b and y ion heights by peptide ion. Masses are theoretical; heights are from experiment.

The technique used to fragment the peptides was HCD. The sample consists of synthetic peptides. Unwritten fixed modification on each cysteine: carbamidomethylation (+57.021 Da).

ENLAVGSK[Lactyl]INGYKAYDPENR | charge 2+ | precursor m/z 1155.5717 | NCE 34
    x=175.12 y=87 y1
    x=244.09 y=7 b2
    x=289.16 y=117 y2
    x=357.18 y=41 b3
    x=418.20 y=18 y3
    x=428.21 y=56 b4
    x=527.28 y=25 b5
    x=977.49 y=11 y17^2+
    x=1098.58 y=1000 b10

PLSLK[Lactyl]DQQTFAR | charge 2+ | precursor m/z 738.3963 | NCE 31
    x=175.12 y=636 y1
    x=211.14 y=374 b2
    x=246.16 y=135 y2
    x=298.18 y=498 b3
    x=393.22 y=269 y3
    x=411.26 y=153 b4
    x=494.27 y=208 y4
    x=533.27 y=122 y8^2+
    x=589.81 y=40 y9^2+
    x=611.38 y=46 b5
    x=615.82 y=22 b10^2+
    x=622.33 y=319 y5
    x=633.33 y=168 y10^2+
    x=651.34 y=16 b11^2+
    x=689.87 y=17 y11^2+
    x=726.40 y=181 b6
    x=750.39 y=253 y6
    x=854.46 y=46 b7
    x=865.42 y=782 y7
    x=1065.53 y=698 y8
    x=1178.62 y=355 y9
    x=1265.65 y=1000 y10
    x=1378.73 y=131 y11

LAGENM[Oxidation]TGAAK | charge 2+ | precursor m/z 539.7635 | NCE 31
    x=147.11 y=203 y1
    x=185.13 y=853 b2
    x=218.15 y=134 y2
    x=242.15 y=174 b3
    x=289.19 y=45 y3
    x=297.65 y=3 y6^2+
    x=346.21 y=188 y4
    x=354.67 y=103 y7^2+
    x=371.19 y=45 b4
    x=419.19 y=39 y8^2+
    x=447.26 y=206 y5
    x=447.70 y=172 y9^2+
    x=483.22 y=249 y10^2+
    x=485.24 y=15 b5
    x=594.29 y=135 y6
    x=632.27 y=2 b6
    x=708.33 y=452 y7
    x=790.34 y=4 b8
    x=837.38 y=102 y8
    x=861.38 y=3 b9
    x=894.40 y=1000 y9
    x=932.41 y=2 b10
    x=965.44 y=417 y10

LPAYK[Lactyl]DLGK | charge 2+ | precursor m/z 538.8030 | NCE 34
    x=147.11 y=203 y1
    x=204.13 y=153 y2
    x=211.14 y=128 b2
    x=282.18 y=60 b3
    x=317.22 y=277 y3
    x=398.22 y=21 y6^2+
    x=432.25 y=147 y4
    x=482.26 y=1000 y8^2+
    x=632.36 y=175 y5
    x=760.39 y=73 b6
    x=795.42 y=488 y6
    x=866.46 y=683 y7
    x=963.51 y=342 y8

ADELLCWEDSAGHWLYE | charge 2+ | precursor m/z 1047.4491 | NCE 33
    x=148.06 y=35 y1
    x=187.07 y=562 b2
    x=311.12 y=248 y2
    x=316.11 y=1000 b3
    x=424.21 y=34 y3
    x=429.20 y=416 b4
    x=539.24 y=40 y9^2+
    x=542.28 y=82 b5
    x=610.29 y=43 y4
    x=702.31 y=36 b6
    x=747.35 y=74 y5
    x=804.37 y=44 y6
    x=875.40 y=35 y7
    x=888.39 y=21 b7
    x=962.44 y=58 y8
    x=1077.46 y=33 y9
    x=1206.51 y=66 y10
    x=1392.59 y=105 y11
    x=1484.61 y=34 b13
    x=1552.62 y=70 y12
    x=1665.70 y=41 y13